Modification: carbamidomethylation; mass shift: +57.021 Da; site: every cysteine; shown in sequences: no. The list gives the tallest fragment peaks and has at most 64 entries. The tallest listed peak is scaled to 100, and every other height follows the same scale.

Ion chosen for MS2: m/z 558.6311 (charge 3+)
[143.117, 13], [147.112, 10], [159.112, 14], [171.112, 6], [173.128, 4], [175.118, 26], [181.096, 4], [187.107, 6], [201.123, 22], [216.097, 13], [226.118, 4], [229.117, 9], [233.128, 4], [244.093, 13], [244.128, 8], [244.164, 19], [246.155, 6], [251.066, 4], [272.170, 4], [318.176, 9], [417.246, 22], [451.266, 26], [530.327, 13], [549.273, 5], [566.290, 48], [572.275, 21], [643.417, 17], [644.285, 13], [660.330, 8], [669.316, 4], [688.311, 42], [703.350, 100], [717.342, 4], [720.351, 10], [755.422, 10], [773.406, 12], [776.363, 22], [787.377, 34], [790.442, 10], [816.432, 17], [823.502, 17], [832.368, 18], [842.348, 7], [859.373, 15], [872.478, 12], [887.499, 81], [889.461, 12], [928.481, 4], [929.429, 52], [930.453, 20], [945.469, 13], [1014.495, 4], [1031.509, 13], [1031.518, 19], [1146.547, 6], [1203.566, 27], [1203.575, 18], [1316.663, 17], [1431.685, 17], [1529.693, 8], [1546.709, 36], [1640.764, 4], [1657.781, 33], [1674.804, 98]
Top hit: VKDTEDVPM(+15.99)ILVGNK (99%)
Modifications: oxidation on M9
Chemical formula: C72H124N18O25S
Share of listed intensity explained: 22%
Bond coverage: 8 of 14
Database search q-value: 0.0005
Stretches of unproven order: V1-D6, G13-N14
Identified fragments:
[143.117, 13] [none], [147.112, 10] [y1], [159.112, 14] [none], [171.112, 6] [none], [173.128, 4] [none], [175.118, 26] [none], [181.096, 4] [none], [187.107, 6] [none], [201.123, 22] [none], [216.097, 13] [none], [226.118, 4] [none], [229.117, 9] [none], [233.128, 4] [none], [244.093, 13] [none], [244.128, 8] [y2-NH3], [244.164, 19] [none], [246.155, 6] [none], [251.066, 4] [none], [272.170, 4] [none], [318.176, 9] [y3], [417.246, 22] [y4], [451.266, 26] [none], [530.327, 13] [y5], [549.273, 5] [none], [566.290, 48] [none], [572.275, 21] [none], [643.417, 17] [y6], [644.285, 13] [none], [660.330, 8] [none], [669.316, 4] [none], [688.311, 42] [b6], [703.350, 100] [none], [717.342, 4] [none], [720.351, 10] [none], [755.422, 10] [none], [773.406, 12] [none], [776.363, 22] [none], [787.377, 34] [b7], [790.442, 10] [y7], [816.432, 17] [none], [823.502, 17] [y8-CH4SO], [832.368, 18] [none], [842.348, 7] [none], [859.373, 15] [none], [872.478, 12] [none], [887.499, 81] [y8], [889.461, 12] [none], [928.481, 4] [none], [929.429, 52] [none], [930.453, 20] [none], [945.469, 13] [none], [1014.495, 4] [none], [1031.509, 13] [none], [1031.518, 19] [none], [1146.547, 6] [none], [1203.566, 27] [none], [1203.575, 18] [none], [1316.663, 17] [none], [1431.685, 17] [none], [1529.693, 8] [none], [1546.709, 36] [none], [1640.764, 4] [none], [1657.781, 33] [none], [1674.804, 98] [none]

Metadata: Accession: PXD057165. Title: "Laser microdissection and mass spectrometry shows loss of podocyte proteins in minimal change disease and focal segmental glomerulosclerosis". The sample comes from Homo sapiens. Experimental condition: material: kidney glomeruli (laser-microdissected, FFPE biopsy); clinical group: control (time zero kidney transplant). Digestion enzyme: trypsin. Analysis was carried out on Q Exactive.